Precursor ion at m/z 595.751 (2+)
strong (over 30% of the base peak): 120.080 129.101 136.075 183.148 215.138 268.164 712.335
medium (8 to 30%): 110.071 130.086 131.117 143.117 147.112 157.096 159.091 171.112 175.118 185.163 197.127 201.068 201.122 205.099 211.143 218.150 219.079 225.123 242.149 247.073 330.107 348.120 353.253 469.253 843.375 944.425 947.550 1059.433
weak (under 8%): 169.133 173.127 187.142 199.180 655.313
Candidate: MDTMGADFFR - 0.99
Share of listed intensity explained: 30%
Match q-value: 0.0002
Identified fragments: 120.080 is F immonium; 175.118 is y1; 219.079 is a2; 247.073 is b2; 330.107 is b3-18; 348.120 is b3; 469.253 is y3; 655.313 is y5; 712.335 is y6; 843.375 is y7; 944.425 is y8

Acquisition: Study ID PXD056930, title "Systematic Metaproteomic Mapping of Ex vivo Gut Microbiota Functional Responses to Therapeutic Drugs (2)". Experimental condition: organism: human gut metagenome; material: feces (ex vivo cultured gut microbiota). Proteins were subjected to digestion with trypsin. Peptides were fragmented with HCD and the spectra were recorded on Orbitrap Exploris 480.